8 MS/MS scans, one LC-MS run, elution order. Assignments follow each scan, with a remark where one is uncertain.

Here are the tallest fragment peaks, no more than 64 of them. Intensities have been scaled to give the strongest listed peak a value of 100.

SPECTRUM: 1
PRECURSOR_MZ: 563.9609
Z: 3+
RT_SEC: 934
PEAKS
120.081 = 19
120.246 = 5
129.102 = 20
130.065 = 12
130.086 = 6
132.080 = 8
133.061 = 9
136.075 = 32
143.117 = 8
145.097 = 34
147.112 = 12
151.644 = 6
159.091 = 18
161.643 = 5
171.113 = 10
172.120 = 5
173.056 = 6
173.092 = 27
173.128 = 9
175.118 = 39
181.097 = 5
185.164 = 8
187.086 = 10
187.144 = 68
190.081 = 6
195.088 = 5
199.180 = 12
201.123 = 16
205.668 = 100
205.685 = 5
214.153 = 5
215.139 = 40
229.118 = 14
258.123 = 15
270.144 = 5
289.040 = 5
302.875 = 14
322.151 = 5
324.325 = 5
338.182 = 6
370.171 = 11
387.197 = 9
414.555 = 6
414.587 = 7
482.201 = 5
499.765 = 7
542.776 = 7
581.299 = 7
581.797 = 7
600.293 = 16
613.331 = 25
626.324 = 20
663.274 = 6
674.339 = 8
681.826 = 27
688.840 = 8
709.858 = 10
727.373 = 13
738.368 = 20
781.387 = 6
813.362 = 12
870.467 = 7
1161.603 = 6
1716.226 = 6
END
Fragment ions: 147.112 y1 | 613.331 y6 | 870.467 y8 | 499.765 y9^2+ | 581.299 y10^2+ | 674.339 y11^2+ | 709.858 y12^2+ | 173.092 b2 | 129.102 y1-H2O | 130.086 y1-NH3 | 145.097 a2 | 370.171 internal PGQS | 136.075 Y immonium | 159.091 W immonium | 581.797 y10^2+ iso1
Leading candidate: TAVAWYQQ[Deamidated]KPGQSPK [probable]; or TAVAWYQ[Deamidated]QKPGQSPK [unlikely]
Localization is not certain.
Chemical formula: C77H116N20O23; Error: +5.1 ppm; Measured neutral mass: 1688.861 Da; Order not fixed by the main ion series: T1-A2, Q8-K9, P10-P14

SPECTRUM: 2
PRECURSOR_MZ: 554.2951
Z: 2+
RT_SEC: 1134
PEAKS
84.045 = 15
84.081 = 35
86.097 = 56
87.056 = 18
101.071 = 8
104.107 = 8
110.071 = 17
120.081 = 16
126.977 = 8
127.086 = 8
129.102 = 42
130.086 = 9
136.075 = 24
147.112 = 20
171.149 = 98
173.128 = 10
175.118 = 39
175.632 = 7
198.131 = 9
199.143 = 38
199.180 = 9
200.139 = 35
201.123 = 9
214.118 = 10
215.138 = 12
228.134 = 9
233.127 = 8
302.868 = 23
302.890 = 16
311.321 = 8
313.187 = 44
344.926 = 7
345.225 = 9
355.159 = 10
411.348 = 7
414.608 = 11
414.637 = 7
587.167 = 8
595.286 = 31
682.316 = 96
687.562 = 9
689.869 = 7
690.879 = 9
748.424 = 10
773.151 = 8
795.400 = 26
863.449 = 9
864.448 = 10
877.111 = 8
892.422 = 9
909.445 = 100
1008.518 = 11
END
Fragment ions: 175.118 y1 | 345.225 y3 | 595.286 y5 | 682.316 y6 | 795.400 y7 | 909.445 y8 | 1008.518 y9 | 199.143 b2 | 313.187 b3 | 892.422 y8-NH3 | 171.149 a2 | 173.128 internal IS-CO | 200.139 internal NI-CO | 201.123 internal IS | 214.118 internal VN | 228.134 internal NI | 86.097 L/I immonium | 87.056 N immonium
Leading candidate: VVNISSM[Dioxidation]LGR [probable]
Chemical formula: C45H82N14O16S; Error: +0.2 ppm; Organism: Mus musculus; Measured neutral mass: 1106.576 Da; Order not fixed by the main ion series: S6-M7, L8-G9

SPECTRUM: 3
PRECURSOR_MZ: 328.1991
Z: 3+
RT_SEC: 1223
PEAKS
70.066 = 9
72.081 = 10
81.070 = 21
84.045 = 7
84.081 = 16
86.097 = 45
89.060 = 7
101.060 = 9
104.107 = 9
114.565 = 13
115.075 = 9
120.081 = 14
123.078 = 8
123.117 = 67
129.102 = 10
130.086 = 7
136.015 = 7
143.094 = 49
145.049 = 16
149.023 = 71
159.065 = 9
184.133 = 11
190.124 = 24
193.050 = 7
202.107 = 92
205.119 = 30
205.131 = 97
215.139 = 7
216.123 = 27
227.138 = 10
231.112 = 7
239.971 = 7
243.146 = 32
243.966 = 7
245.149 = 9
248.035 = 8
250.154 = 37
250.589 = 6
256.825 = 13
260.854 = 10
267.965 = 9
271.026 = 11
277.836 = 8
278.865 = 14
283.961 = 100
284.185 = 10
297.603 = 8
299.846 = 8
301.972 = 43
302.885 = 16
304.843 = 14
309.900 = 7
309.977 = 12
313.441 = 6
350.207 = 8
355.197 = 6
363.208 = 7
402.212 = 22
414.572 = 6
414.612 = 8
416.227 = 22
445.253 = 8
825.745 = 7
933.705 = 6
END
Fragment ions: no assignments
Leading candidate: unidentified
Measured neutral mass: 981.575 Da

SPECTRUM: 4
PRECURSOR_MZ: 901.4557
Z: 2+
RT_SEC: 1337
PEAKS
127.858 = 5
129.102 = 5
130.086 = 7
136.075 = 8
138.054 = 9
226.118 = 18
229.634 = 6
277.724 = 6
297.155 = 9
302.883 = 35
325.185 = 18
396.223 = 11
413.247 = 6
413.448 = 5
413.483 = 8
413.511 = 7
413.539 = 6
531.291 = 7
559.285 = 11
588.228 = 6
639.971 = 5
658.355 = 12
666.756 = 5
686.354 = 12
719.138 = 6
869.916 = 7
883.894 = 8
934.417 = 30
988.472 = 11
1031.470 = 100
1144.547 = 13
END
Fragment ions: 934.417 y8 | 1031.470 y9 | 1144.547 y10 | 297.155 b3 | 396.223 b4 | 559.285 b5 | 658.355 b6 | 129.102 y1-H2O | 130.086 y1-NH3 | 531.291 a5 | 226.118 internal PQ | 325.185 internal PQV | 136.075 Y immonium
Leading candidate: APQVYVLPP[Oxidation]PAEEM[Oxidation]TK [unlikely]; or APQVYVLPPP[Oxidation]AEEM[Oxidation]TK [unlikely]
Localization is not certain.
Measured neutral mass: 1800.897 Da

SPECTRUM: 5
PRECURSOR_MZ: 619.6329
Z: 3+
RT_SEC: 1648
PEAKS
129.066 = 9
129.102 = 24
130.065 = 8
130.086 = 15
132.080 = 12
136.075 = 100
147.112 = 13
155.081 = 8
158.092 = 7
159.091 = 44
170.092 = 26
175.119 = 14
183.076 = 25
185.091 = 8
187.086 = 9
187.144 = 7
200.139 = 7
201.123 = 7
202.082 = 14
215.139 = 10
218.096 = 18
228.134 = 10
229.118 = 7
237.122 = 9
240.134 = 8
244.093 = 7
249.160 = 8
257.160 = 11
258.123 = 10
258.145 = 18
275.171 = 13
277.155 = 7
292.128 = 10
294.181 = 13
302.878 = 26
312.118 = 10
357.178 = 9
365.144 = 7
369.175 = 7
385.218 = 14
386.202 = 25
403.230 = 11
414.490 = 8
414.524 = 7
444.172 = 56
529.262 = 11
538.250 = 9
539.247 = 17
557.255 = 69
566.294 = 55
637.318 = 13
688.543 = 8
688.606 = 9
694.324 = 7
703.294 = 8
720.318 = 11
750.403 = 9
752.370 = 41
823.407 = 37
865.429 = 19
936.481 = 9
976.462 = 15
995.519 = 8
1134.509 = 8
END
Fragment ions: 147.112 y1 | 275.171 y2 | 403.230 y3 | 566.294 y4 | 752.370 y5 | 823.407 y6 | 444.172 b4 | 557.255 b5 | 720.318 b6 | 129.102 y1-H2O | 130.086 y1-NH3 | 257.160 y2-H2O | 258.145 y2-NH3 | 385.218 y3-H2O | 386.202 y3-NH3 | 183.076 b2-H2O | 312.118 b3-H2O | 539.247 b5-H2O | 703.294 b6-NH3 | 529.262 a5 | 200.139 internal NI-CO | 202.082 internal SN | 228.134 internal NI | 244.093 internal EN | 249.160 internal IY-CO | 258.123 internal AW | 277.155 internal IY | 292.128 internal YQ | 357.178 internal ENI | 365.144 internal YSN | 136.075 Y immonium | 159.091 W immonium
Leading candidate: [Acetyl]-ASENIYSNLAWYQQK [probable]
Chemical formula: C84H121N21O27; Error: +1.5 ppm; Measured neutral mass: 1855.877 Da; Order not fixed by the main ion series: A1-N4, S7-L9

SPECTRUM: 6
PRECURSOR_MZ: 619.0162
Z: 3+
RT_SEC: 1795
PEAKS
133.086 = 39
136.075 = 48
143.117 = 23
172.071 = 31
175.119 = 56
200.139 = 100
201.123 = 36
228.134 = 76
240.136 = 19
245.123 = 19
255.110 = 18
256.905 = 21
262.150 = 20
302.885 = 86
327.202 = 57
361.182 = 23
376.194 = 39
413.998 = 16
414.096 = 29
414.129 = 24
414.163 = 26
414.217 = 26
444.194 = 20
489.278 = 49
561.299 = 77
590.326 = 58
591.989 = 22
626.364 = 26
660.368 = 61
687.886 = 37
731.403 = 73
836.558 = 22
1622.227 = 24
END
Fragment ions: 175.119 y1 | 361.182 y3 | 561.299 y5 | 660.368 y6 | 731.403 y7 | 228.134 b2 | 327.202 b3 | 200.139 a2 | 201.123 internal SL
Leading candidate: NIVLTQSPASLAVSLGQ[Deamidated]R [probable]
Chemical formula: C80H139N23O27; Error: +3.1 ppm; Measured neutral mass: 1854.027 Da; Order not fixed by the main ion series: N1-I2, L4-L11, S14-L15, G16-Q17

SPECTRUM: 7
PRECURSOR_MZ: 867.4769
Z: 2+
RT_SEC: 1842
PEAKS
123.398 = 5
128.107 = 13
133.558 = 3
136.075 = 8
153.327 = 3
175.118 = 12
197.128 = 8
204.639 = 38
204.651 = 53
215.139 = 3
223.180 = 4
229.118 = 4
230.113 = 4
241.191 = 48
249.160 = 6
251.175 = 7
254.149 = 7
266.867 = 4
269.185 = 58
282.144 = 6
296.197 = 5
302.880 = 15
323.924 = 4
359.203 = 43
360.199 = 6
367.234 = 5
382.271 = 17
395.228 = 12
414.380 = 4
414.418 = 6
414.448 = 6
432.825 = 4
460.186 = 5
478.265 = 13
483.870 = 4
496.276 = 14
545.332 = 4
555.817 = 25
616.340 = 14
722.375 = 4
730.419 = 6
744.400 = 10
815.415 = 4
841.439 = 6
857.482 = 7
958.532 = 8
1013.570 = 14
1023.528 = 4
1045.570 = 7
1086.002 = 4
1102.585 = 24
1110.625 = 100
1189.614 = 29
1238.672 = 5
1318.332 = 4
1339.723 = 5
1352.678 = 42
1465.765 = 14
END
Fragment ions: 175.118 y1 | 359.203 y3 | 616.340 y6 | 744.400 y7 | 857.482 y8 | 958.532 y9 | 1045.570 y10 | 1102.585 y11 | 1189.614 y12 | 1352.678 y13 | 1465.765 y14 | 269.185 b2 | 382.271 b3 | 545.332 b4 | 251.175 b2-H2O | 128.107 a1 | 241.191 a2 | 197.128 internal TL-H2O | 215.139 internal TL | 136.075 Y immonium
Leading candidate: [Acetyl]-LLIYSGSTLQSGIPSR [likely]
Measured neutral mass: 1732.939 Da

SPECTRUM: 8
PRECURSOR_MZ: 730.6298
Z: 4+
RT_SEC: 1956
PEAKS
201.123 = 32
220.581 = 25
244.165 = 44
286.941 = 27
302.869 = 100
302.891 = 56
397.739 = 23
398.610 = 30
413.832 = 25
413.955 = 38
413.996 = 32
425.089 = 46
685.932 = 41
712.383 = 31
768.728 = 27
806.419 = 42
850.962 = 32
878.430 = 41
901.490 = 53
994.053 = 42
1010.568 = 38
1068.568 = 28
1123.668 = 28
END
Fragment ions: 244.165 y2 | 1010.568 y9 | 1123.668 y10 | 850.962 y14^2+ | 901.490 y15^2+ | 994.053 y17^2+ | 768.728 y20^3+ | 806.419 y21^3+
Leading candidate: SSQSLLDSDGKTYLN[Deamidated]WLLQRPGQSPK [possible]; or SSQSLLDSDGKTYLNWLLQRPGQSPK selected as M+1 [unlikely]
Deamidation and a 13C precursor both add about 1 Da.
Measured neutral mass: 2918.490 Da

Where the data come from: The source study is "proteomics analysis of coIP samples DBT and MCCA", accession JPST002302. Sampled organism(s): Mus musculus. The sample: genotype: wild type; treatment: IgG control pull-down. The digestion used trypsin. The peptide ions were fragmented by HCD; the mass spectrometer was Q Exactive.